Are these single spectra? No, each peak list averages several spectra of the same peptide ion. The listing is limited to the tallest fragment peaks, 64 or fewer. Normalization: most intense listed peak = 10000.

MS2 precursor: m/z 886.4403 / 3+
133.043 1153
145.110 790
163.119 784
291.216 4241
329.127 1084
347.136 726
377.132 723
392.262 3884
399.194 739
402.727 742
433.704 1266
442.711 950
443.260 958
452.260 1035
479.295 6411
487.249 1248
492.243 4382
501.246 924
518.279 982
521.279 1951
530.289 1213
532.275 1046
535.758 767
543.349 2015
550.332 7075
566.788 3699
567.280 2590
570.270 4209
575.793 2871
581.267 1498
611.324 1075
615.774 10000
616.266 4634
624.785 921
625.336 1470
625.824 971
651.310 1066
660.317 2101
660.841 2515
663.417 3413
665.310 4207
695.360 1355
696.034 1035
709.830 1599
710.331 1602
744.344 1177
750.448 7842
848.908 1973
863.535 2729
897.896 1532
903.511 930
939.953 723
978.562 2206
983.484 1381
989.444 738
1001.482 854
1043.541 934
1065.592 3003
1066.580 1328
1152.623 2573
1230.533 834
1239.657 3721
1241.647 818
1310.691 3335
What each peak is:
| m/z | ion |
|---|---|
| 291.22 | y1 |
| 392.26 | y2 |
| 479.30 | y3 |
| 550.33 | y4 |
| 663.42 | y5 |
| 750.45 | y6 |
| 863.54 | y7 |
| 978.56 | y8 |
| 1065.59 | y9 |
| 1152.62 | y10 |
| 1239.66 | y11 |
| 1310.69 | y12 |
| 1001.48 | b7 |
| 501.25 | b7^2 |
| 581.27 | b8^2 |
| 624.79 | b9^2 |
| 709.83 | b11^2 |
| 897.90 | b15^2 |
| 611.32 | y11-H2O^2 |
| 543.35 | b3-H3PO4 |
| 399.19 | b5-H2O^2 |
| 402.73 | b6-H3PO4^2 |
| 442.71 | b6-H2O^2 |
| 903.51 | b7-H3PO4 |
| 983.48 | b7-H2O |
| 452.26 | b7-H3PO4^2 |
| 492.24 | b7-H2O^2 |
| 532.28 | b8-H3PO4^2 |
| 1230.53 | b9-H2O |
| 575.79 | b9-H3PO4^2 |
| 615.77 | b9-H2O^2 |
| 616.27 | b9-NH3^2 |
| 665.31 | b10-H2O^2 |
| 660.84 | b11-H3PO4^2 |
| 744.34 | b12-H2O^2 |
| 848.91 | b15-H3PO4^2 |
| 989.44 | b17-NH3^2 |
| 329.13 | int. SVC[Carbamidomethyl]-H2O |
| 347.14 | int. SVC[Carbamidomethyl] |
| 377.13 | int. SSSD |
| 133.04 | imm. C(cam) |
| 145.11 | intact tag |
| 710.33 | b11^2 isotope |
| 1066.58 | y9 isotope |
Top hit: [iTRAQ4plex]-K[iTRAQ4plex]GS[Phospho]SSSVC[Carbamidomethyl]SVASSSDISLASTK[iTRAQ4plex]
Chance of being right: 40%
Next best: [iTRAQ4plex]-K[iTRAQ4plex]GSS[Phospho]SSVC[Carbamidomethyl]SVASSSDISLASTK[iTRAQ4plex] 25%; [iTRAQ4plex]-K[iTRAQ4plex]GSSS[Phospho]SVC[Carbamidomethyl]SVASSSDISLASTK[iTRAQ4plex] 25%
These differ only in where the modification sits.
From protein: E3 ubiquitin-protein ligase HECTD1 (Hectd1, Q69ZR2)

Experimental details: Species of origin: Mus musculus. MS/MS fragmentation: HCD.